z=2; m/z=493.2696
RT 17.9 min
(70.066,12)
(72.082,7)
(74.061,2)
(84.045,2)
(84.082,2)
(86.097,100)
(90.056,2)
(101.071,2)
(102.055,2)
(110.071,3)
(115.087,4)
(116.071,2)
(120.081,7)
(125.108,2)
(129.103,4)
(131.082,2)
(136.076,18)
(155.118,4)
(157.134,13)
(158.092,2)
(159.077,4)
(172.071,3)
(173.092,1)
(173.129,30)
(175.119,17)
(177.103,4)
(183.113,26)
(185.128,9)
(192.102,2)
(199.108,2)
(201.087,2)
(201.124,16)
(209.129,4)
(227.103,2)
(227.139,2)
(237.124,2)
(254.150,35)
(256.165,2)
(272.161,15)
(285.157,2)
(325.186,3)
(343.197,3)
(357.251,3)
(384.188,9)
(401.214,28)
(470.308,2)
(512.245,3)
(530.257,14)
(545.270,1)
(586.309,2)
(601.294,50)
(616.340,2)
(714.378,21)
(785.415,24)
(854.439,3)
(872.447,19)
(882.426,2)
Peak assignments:
m/z 175.119: y1 +R
m/z 401.214: y3 +PE
m/z 530.257: y4 +E
m/z 601.294: y5 +A
m/z 714.378: y6 +L
m/z 785.415: y7 +A
m/z 872.447: y8 +S
m/z 201.124: b2 +LS
m/z 272.161: b3 +A
m/z 158.092: y1-NH3
m/z 384.188: y3-NH3
m/z 512.245: y4-H2O
m/z 854.439: y8-H2O
m/z 183.113: b2-H2O
m/z 254.150: b3-H2O
m/z 173.129: a2
m/z 131.082: int SA-CO
m/z 157.134: int AL-CO
m/z 159.077: int SA
m/z 173.092: int AE-CO
m/z 185.128: int AL
m/z 199.108: int EP-CO
m/z 201.087: int AE
m/z 227.103: int EP
m/z 256.165: int ALA
m/z 343.197: int SALA
m/z 70.066: imm. P
m/z 84.045: imm. E-H2O
m/z 86.097: imm. L/I
m/z 102.055: imm. E
Sequence: LSALAEPER
Chance of being right: 99%
Modified residues: none | Theoretical neutral mass: 984.5240 Da | Precursor mass error: +0.6 ppm | Bond coverage: 7 of 8 | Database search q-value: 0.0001 | Taxon: Myxococcus xanthus | Measured neutral mass: 984.525 Da | Stretches of unproven order: P7-E8

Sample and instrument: The sample comes from Myxococcus xanthus DK 1622. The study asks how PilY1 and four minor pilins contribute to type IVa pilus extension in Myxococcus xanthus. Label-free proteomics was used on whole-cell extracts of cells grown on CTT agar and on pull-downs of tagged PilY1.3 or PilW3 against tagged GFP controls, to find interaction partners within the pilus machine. Conditions of this sample: strain: DK1622 derivative. Digestion: trypsin. Spectrometer: Q Exactive.